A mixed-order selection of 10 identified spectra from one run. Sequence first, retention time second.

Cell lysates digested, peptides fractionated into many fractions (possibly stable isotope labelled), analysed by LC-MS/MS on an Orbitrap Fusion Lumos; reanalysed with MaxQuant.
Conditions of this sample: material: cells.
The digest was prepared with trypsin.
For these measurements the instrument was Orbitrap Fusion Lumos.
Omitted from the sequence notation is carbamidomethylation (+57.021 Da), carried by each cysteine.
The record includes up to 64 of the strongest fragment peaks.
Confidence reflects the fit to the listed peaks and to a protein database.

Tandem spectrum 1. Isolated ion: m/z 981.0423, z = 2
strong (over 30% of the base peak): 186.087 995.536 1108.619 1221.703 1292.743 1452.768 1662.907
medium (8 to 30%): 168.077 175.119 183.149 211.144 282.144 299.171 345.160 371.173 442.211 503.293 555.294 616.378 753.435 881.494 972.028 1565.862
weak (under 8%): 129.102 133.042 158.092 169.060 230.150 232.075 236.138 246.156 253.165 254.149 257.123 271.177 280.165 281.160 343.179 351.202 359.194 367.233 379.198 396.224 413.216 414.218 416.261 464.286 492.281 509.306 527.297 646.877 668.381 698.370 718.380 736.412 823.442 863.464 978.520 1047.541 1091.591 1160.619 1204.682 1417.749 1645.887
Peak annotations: 175.119 y1, 246.156 y2, 416.261 y4, 503.293 y5, 616.378 y6, 753.435 y7, 881.494 y8, 995.536 y9, 1108.619 y10, 1221.703 y11, 1292.743 y12, 646.877 y12++, 1452.768 y13, 1565.862 y14, 1662.907 y15, 186.087 b2, 299.171 b3, 396.224 b4, 509.306 b5, 736.412 y7-NH3, 1091.591 y10-NH3, 1204.682 y11-NH3, 718.380 y13-NH3++, 1645.887 y15-NH3, 823.442 y15-NH3++, 168.077 b2-H2O, 169.060 b2-NH3, 281.160 b3-H2O, 282.144 b3-NH3, 379.198 b4-NH3, 492.281 b5-NH3, 158.092 a2, 271.177 a3, 972.028 prec-H2O++, 183.149 IP-CO internal, 211.144 IP internal, 232.075 CA internal, 345.160 LCA internal, 371.173 PLC internal, 442.211 PLCA internal, 555.294 PLCAL internal, 668.381 PLCALI internal, 133.042 immonium C(cam)
What it could be:
- QGIPLCALINQHLSGLAR, 0.99
Retention time: 13.6 min

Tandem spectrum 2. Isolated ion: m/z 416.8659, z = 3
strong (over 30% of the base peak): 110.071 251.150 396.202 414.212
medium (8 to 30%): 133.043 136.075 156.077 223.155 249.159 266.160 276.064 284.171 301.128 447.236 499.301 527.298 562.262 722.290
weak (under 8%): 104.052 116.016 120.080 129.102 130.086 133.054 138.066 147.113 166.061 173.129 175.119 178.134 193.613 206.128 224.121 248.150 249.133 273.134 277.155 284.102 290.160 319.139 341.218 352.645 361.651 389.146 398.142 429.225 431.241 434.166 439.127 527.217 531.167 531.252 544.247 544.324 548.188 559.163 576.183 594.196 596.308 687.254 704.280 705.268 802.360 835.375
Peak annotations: 147.113 y1, 284.171 y2, 447.236 y3, 224.121 y3++, 562.262 y4, 722.290 y5, 361.651 y5++, 835.375 y6, 251.150 b2, 414.212 b3, 527.298 b4, 802.360 b6, 129.102 y1-H2O, 130.086 y1-NH3, 266.160 y2-H2O, 429.225 y3-H2O, 544.247 y4-H2O, 704.280 y5-H2O, 705.268 y5-NH3, 352.645 y5-H2O++, 396.202 b3-H2O, 223.155 a2, 499.301 a4, 249.159 LY-CO internal, 273.134 YH-CO internal, 276.064 CD internal, 277.155 LY internal, 301.128 YH internal, 389.146 ICD internal, 439.127 CDY internal, 576.183 CDYH internal, 110.071 immonium H, 133.043 immonium C(cam), 136.075 immonium Y
What it could be:
- HLYICDYHK, 0.99
Retention time: 4.9 min

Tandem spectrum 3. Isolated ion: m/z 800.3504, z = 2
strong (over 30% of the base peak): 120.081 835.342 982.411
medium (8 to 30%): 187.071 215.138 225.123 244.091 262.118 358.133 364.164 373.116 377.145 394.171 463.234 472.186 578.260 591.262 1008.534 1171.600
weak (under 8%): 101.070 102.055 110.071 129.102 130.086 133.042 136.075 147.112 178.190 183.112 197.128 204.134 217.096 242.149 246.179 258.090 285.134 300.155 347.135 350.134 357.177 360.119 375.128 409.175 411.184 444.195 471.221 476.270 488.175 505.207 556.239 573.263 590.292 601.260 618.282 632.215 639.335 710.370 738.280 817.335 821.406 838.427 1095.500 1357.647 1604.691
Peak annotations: 147.112 y1, 204.134 y2, 364.164 y3, 463.234 y4, 578.260 y5, 835.342 y7, 982.411 y8, 1095.500 y9, 262.118 b2, 377.145 b3, 505.207 b4, 618.282 b5, 129.102 y1-H2O, 130.086 y1-NH3, 347.135 y3-NH3, 817.335 y7-H2O, 409.175 y7-H2O++, 360.119 b3-NH3, 488.175 b4-NH3, 601.260 b5-NH3, 590.292 a5, 242.149 QL internal, 244.091 DQ internal, 258.090 PC internal, 357.177 DQL internal, 358.133 NDQ internal, 373.116 PCD internal, 471.221 NDQL internal, 472.186 PCDV internal, 632.215 PCDVC internal, 101.070 immonium Q, 120.081 immonium F, 133.042 immonium C(cam)
What it could be:
- FNDQLFPCDVCGK, 0.99
Retention time: 11.3 min

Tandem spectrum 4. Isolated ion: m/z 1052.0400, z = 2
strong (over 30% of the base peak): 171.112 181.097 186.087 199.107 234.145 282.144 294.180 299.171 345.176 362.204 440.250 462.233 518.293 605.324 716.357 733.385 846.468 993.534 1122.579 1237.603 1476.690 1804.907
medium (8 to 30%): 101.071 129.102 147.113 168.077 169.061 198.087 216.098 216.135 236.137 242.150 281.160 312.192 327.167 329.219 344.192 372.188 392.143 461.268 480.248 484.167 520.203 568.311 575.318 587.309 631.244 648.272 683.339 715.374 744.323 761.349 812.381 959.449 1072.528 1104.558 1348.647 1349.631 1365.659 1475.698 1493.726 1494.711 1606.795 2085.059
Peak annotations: 147.113 y1, 234.145 y2, 362.204 y3, 461.268 y4, 518.293 y5, 605.324 y6, 733.385 y7, 846.468 y8, 993.534 y9, 1122.579 y10, 1237.603 y11, 1365.659 y12, 683.339 y12++, 1493.726 y13, 1606.795 y14, 1804.907 y16, 186.087 b2, 299.171 b3, 129.102 y1-H2O, 216.135 y2-H2O, 344.192 y3-H2O, 345.176 y3-NH3, 587.309 y6-H2O, 715.374 y7-H2O, 716.357 y7-NH3, 1104.558 y10-H2O, 1348.647 y12-NH3, 1475.698 y13-H2O, 1476.690 y13-NH3, 168.077 b2-H2O, 169.061 b2-NH3, 281.160 b3-H2O, 282.144 b3-NH3, 480.248 b5-NH3, 101.071 a1, 171.112 GL internal, 181.097 PT-H2O internal, 198.087 QS-H2O internal, 199.107 PT internal, 216.098 QS internal, 242.150 LQ internal, 294.180 LPT-H2O internal, 312.192 LPT internal, 372.188 QSGV internal, 392.143 DEF internal, 440.250 PTLQ internal, 520.203 QDEF internal, 568.311 PTLQQ internal
What it could be:
- QGLPTLQQDEFLQSGVQSK, 0.99
Retention time: 12.2 min

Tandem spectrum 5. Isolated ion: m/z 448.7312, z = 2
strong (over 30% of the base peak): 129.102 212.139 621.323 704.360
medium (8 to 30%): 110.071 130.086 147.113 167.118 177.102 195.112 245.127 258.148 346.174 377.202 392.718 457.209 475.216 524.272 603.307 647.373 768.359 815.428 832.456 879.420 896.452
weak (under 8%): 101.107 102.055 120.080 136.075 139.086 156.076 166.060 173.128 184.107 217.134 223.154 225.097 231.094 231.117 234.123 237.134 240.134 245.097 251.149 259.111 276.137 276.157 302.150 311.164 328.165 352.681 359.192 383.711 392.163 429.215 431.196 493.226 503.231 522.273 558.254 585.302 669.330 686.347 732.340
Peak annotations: 147.113 y1, 276.157 y2, 377.202 y3, 524.272 y4, 621.323 y5, 311.164 y5++, 768.359 y6, 276.137 b2, 129.102 y1-H2O, 130.086 y1-NH3, 258.148 y2-H2O, 359.192 y3-H2O, 704.360 y6-CH4SO, 212.139 b2-CH4SO, 259.111 b2-NH3, 503.231 b4-NH3, 302.150 b5-H2O++, 686.347 b6-CH4SO, 732.340 b6-H2O, 101.107 a1, 896.452 prec, 328.165 PFT-H2O internal, 346.174 PFT internal, 392.163 M(ox)PF internal, 475.216 PFTE internal, 102.055 immonium E, 120.080 immonium F
What it could be:
- KM(ox)PFTEK, 0.99
Retention time: 2.8 min

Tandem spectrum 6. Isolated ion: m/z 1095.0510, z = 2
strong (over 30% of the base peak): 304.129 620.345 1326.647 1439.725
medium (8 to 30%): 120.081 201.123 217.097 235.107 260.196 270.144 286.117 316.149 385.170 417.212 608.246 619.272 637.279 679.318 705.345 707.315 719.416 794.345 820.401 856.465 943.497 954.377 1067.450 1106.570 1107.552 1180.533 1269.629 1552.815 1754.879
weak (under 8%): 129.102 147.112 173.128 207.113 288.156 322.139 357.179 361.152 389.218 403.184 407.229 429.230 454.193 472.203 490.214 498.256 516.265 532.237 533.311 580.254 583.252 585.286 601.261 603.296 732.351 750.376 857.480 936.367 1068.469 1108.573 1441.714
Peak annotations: 147.112 y1, 260.196 y2, 533.311 y4, 620.345 y5, 719.416 y6, 856.465 y7, 943.497 y8, 1106.570 y9, 1269.629 y10, 1326.647 y11, 1439.725 y12, 1552.815 y13, 1754.879 y15, 235.107 b2, 322.139 b3, 637.279 b6, 750.376 b7, 129.102 y1-H2O, 217.097 b2-H2O, 304.129 b3-H2O, 417.212 b4-H2O, 619.272 b6-H2O, 732.351 b7-H2O, 207.113 a2, 173.128 SL-CO internal, 201.123 SL internal, 270.144 SSL-H2O internal, 288.156 SSL internal, 316.149 LSD internal, 361.152 SCL internal, 403.184 SLSD internal, 429.230 LSDL internal, 120.081 immonium F
What it could be:
- FSSLSDLIGYYSHVSCLLK, 0.99
Retention time: 16.6 min

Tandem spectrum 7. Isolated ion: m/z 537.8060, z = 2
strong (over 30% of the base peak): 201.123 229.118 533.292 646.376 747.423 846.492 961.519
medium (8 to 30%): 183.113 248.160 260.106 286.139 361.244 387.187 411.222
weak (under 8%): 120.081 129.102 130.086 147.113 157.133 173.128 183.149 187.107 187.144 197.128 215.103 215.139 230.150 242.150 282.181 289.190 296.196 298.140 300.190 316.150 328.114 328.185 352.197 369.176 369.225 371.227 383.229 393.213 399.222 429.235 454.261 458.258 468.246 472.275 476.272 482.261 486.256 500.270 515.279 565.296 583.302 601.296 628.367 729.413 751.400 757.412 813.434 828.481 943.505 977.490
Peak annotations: 147.113 y1, 248.160 y2, 361.244 y3, 476.272 y4, 533.292 y5, 646.376 y6, 747.423 y7, 846.492 y8, 961.519 y9, 229.118 b2, 328.185 b3, 429.235 b4, 129.102 y1-H2O, 130.086 y1-NH3, 230.150 y2-H2O, 458.258 y4-H2O, 515.279 y5-H2O, 628.367 y6-H2O, 729.413 y7-H2O, 828.481 y8-H2O, 943.505 y9-H2O, 411.222 b4-H2O, 201.123 a2, 300.190 a3, 187.107 DV-CO internal, 187.144 TL-CO internal, 197.128 TL-H2O internal, 215.103 DV internal, 215.139 TL internal, 286.139 LGD internal, 298.140 DVT-H2O internal, 316.150 DVT internal, 371.227 VTLG internal, 387.187 TLGD internal, 399.222 LGDL internal
What it could be:
- LDVTLGDLTK, 0.99
Retention time: 11.9 min

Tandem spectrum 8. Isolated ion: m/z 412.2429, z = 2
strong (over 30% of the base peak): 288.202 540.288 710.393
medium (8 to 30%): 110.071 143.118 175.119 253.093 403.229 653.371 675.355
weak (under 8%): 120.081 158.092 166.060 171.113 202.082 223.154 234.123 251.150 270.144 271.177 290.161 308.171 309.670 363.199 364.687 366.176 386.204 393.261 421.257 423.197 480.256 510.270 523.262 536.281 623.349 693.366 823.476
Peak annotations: 175.119 y1, 288.202 y2, 403.229 y3, 540.288 y4, 653.371 y5, 710.393 y6, 171.113 b2, 421.257 b4, 536.281 b5, 158.092 y1-NH3, 271.177 y2-NH3, 386.204 y3-NH3, 523.262 y4-NH3, 693.366 y6-NH3, 143.118 a2, 393.261 a4, 823.476 prec, 223.154 LH-CO internal, 251.150 LH internal, 253.093 HD internal, 308.171 GLH internal, 366.176 LHD internal, 423.197 GLHD internal, 110.071 immonium H
What it could be:
- IGLHDLR, 0.99
Retention time: 6.1 min

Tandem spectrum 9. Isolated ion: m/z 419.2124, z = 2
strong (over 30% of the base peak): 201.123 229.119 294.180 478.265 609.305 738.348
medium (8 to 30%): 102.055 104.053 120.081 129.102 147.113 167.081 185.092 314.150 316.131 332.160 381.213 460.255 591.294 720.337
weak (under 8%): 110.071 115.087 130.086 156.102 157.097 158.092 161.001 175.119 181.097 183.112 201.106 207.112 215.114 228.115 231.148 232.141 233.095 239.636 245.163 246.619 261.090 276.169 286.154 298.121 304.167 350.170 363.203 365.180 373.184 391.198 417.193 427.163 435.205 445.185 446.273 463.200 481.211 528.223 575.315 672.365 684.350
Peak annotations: 147.113 y1, 294.180 y2, 381.213 y3, 478.265 y4, 239.636 y4++, 609.305 y5, 738.348 y6, 229.119 b2, 129.102 y1-H2O, 130.086 y1-NH3, 276.169 y2-H2O, 363.203 y3-H2O, 460.255 y4-H2O, 591.294 y5-H2O, 720.337 y6-H2O, 201.123 a2, 332.160 a3, 157.097 PS-CO internal, 167.081 PS-H2O internal, 185.092 PS internal, 233.095 EM-CO internal, 261.090 EM internal, 298.121 MPS-H2O internal, 316.131 MPS internal, 463.200 MPSF internal, 102.055 immonium E, 104.053 immonium M, 120.081 immonium F
What it could be:
- VEMPSFK, 0.99
Retention time: 8.5 min

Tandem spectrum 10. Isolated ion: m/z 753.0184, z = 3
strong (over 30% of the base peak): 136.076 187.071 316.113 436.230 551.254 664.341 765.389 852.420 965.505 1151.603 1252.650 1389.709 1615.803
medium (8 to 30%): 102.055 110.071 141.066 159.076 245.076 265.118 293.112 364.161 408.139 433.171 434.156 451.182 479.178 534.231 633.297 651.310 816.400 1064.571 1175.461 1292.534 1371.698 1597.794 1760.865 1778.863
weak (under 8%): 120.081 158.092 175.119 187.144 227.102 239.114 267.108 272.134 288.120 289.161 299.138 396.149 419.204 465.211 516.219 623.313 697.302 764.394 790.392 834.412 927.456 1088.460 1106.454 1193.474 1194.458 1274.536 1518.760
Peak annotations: 175.119 y1, 289.161 y3, 436.230 y4, 551.254 y5, 664.341 y6, 765.389 y7, 852.420 y8, 965.505 y9, 1064.571 y10, 1151.603 y11, 1252.650 y12, 1389.709 y13, 1518.760 y14, 1615.803 y15, 1778.863 y16, 187.071 b2, 316.113 b3, 479.178 b4, 1193.474 b10, 1292.534 b11, 158.092 y1-NH3, 272.134 y3-NH3, 419.204 y4-NH3, 534.231 y5-NH3, 834.412 y8-H2O, 1371.698 y13-H2O, 1597.794 y15-H2O, 1760.865 y16-H2O, 1175.461 b10-H2O, 1274.536 b11-H2O, 159.076 a2, 288.120 a3, 451.182 a4, 227.102 PE internal, 239.114 HT internal, 245.076 DE internal, 265.118 EY-CO internal, 267.108 EH internal, 293.112 EY internal, 364.161 PEH internal, 408.139 DEY internal, 465.211 PEHT internal, 651.310 PEHTSV internal, 102.055 immonium E, 110.071 immonium H, 120.081 immonium F, 136.076 immonium Y
What it could be:
- ADEYYPEHTSVLSTIDFGGR, 0.99
Retention time: 12.0 min